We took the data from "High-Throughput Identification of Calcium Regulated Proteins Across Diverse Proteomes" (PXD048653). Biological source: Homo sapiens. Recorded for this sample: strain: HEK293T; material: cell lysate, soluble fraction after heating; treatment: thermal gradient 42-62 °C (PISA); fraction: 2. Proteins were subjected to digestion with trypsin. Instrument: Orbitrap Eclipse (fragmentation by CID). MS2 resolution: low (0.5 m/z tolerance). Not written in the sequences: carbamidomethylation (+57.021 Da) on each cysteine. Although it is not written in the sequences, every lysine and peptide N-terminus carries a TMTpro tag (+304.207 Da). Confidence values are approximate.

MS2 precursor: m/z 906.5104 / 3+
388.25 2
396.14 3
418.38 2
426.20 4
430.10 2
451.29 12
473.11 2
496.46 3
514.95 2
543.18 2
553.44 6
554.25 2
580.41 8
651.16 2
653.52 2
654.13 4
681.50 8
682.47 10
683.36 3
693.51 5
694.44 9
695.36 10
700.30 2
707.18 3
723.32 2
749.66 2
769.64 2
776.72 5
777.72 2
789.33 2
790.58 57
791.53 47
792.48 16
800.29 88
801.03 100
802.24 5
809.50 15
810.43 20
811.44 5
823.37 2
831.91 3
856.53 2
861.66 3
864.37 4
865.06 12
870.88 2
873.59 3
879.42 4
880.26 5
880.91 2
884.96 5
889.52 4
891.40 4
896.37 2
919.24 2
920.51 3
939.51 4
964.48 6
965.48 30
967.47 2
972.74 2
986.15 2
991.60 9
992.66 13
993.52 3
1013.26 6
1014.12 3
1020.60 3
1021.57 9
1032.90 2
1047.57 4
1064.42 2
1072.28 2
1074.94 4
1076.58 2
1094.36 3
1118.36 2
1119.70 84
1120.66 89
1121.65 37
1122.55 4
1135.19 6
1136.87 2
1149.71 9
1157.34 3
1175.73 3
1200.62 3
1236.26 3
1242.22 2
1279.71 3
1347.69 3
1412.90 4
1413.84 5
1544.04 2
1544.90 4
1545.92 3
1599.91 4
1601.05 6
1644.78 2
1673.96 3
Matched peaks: y1 = 451.29 | y2 = 580.41 | y3 = 693.51 | y4 = 790.58 | y11^2 = 800.29 | b1 = 418.38 | b3 = 694.44 | b6 = 991.60 | b7 = 1119.70 | b10 = 1412.90 | b11 = 1544.04
Rank 1: LFEPSLQPPVMQQQPLEK (prob. 0.99)
Mods: only the fixed ones
Molecular formula: C112[13C]14H203N25[15N]4O34S
Monoisotopic mass: 2716.5119 Da
Precursor mass error: -0.9 ppm
Share of listed intensity explained: 30%
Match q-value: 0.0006
Protein: Nonsense-mediated mRNA decay factor SMG7 (SMG7, Q92540)
Protein positions: 830-847
Observed mass: 2716.509 Da